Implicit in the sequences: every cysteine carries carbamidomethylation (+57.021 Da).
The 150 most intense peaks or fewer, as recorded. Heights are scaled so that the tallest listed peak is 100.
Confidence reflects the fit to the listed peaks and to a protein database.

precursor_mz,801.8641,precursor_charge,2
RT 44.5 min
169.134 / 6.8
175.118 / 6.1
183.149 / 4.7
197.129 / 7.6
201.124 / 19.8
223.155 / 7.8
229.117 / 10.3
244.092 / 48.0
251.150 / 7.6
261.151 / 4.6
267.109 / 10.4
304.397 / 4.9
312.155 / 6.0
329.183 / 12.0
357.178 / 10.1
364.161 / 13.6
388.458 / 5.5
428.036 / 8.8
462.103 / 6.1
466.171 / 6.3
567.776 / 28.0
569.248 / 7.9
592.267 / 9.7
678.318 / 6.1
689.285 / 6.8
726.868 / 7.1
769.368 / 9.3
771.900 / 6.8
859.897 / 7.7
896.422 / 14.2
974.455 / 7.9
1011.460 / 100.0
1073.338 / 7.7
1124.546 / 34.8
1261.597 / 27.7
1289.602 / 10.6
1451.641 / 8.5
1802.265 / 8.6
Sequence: DPEHIDVVEAYCR
Confidence: near certain
Modified residues: only the fixed ones
Calculated mass: 1601.7144 Da
Precursor mass error: -0.5 ppm
Cleavages seen: 6 of 12
Neutral mass: 1601.714 Da
Order not fixed by the main ion series: D1-E3, V7-E9, A10-C12
Peak labels:
1011.460 y8
1124.546 y9
1261.597 y10
201.124 internal ID-CO
896.422 y7
364.161 internal PEH
267.109 internal EH
229.117 internal ID
592.267 b5
569.248 y4
223.155 internal HI-CO
251.150 internal HI
689.285 b6-H2O
175.118 y1

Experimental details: Proteomics-type runs of Bacillus samples. Sample conditions: organism: Bacillus sp. Peptides were generated by digestion with trypsin.